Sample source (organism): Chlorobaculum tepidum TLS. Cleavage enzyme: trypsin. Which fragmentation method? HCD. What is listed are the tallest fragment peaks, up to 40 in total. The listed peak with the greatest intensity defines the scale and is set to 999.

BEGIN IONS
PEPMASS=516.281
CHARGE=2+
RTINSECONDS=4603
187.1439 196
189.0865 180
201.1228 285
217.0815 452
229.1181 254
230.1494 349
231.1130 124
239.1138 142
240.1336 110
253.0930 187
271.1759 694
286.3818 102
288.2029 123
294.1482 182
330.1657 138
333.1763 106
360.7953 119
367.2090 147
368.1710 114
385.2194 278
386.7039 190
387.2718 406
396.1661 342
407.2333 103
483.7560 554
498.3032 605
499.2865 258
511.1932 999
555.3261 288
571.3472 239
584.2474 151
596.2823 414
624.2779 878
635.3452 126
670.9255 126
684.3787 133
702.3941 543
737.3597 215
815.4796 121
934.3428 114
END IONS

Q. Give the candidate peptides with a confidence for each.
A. TDIFAVHTK (firm)

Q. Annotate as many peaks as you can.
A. a2 189.0865; b2 217.0815; y2-H2O 230.1494; b3 330.1657; y3-H2O 367.2090; y3 385.2194; y5 555.3261; y6-H2O 684.3787; y6 702.3941; y7 815.4796

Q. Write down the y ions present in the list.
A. y3, y5, y6 and y7.

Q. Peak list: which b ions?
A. b2 and b3.